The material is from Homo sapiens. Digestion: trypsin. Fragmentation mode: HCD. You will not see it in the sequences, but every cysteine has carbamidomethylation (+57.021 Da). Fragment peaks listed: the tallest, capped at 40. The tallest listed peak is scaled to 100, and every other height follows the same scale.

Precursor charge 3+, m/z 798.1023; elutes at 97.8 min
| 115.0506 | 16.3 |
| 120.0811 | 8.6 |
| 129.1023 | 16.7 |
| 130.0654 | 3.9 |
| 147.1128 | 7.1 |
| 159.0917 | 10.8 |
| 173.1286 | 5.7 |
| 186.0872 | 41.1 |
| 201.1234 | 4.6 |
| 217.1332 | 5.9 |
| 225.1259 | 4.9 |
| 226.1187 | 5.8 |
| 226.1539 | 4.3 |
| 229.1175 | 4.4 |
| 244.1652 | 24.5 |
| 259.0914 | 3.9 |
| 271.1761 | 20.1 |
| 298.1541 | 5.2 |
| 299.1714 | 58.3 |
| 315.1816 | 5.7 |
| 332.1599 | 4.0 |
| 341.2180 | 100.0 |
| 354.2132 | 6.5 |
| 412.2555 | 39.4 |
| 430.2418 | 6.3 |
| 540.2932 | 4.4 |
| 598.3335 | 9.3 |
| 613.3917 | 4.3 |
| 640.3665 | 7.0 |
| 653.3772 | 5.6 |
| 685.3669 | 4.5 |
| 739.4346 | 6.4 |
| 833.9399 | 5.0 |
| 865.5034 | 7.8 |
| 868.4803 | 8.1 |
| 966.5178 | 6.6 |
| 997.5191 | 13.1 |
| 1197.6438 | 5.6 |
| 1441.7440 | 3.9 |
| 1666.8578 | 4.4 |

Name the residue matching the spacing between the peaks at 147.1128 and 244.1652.
The separation is 97.0524, consistent with proline (P) at residue mass 97.0528.

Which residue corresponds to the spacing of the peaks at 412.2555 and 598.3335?
The residue mass of tryptophan (W) is 186.0793, which matches the gap of 186.0780.

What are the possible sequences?
[Carbamyl]-AAILWKPGAPFSIEEVEVAPPK, 99%

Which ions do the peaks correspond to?
147.1128: y1, 244.1652: y2, 341.2180: y3, 640.3665: y6, 739.4346: y7, 868.4803: y8, 997.5191: y9, 1197.6438: y11, 1441.7440: y13, 1666.8578: y16, 833.9399: y16++, 115.0506: b1, 186.0872: b2, 299.1714: b3, 412.2555: b4, 598.3335: b5, 129.1023: y1-H2O, 226.1539: y2-H2O, 271.1761: a3, 173.1286: internal SI-CO, 201.1234: internal SI, 226.1187: internal PGA, 229.1175: internal EV, 259.0914: internal EE, 315.1816: internal WK, 332.1599: internal PFS, 354.2132: internal KPGA, 120.0811: immonium F, 159.0917: immonium W